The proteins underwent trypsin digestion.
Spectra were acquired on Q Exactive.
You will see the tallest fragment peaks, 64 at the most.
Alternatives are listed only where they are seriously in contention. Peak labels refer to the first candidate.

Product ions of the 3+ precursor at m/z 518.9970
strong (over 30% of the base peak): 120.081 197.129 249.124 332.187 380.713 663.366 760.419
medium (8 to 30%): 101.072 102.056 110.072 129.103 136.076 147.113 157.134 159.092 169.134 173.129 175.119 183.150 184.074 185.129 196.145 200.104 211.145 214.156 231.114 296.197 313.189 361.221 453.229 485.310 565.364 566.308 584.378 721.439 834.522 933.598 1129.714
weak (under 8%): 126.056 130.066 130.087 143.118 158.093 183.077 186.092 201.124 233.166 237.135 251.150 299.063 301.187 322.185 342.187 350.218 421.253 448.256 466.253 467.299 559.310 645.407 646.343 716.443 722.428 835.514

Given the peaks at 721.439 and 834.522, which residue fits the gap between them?
Observed 113.083, residue mass 113.084, matched to leucine or isoleucine (L/I).

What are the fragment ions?
147.11 [y1]; 301.19 [y3]; 485.31 [y5]; 584.38 [y6]; 721.44 [y7]; 361.22 [y7^2]; 834.52 [y8]; 933.60 [y9]; 467.30 [y9^2]; 1129.71 [y11]; 565.36 [y11^2]; 185.13 [b2]; 313.19 [b3]; 129.10 [y1-18]; 130.09 [y1-17]; 157.13 [a2]; 101.07 [Q immonium]; 110.07 [H immonium]

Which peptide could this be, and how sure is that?
1) LAQLPVVLHVALGPK | 99%

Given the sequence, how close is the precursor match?
The error is +2.2 ppm, given a calculated m/z of 518.9959.

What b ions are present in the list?
b2 and b3.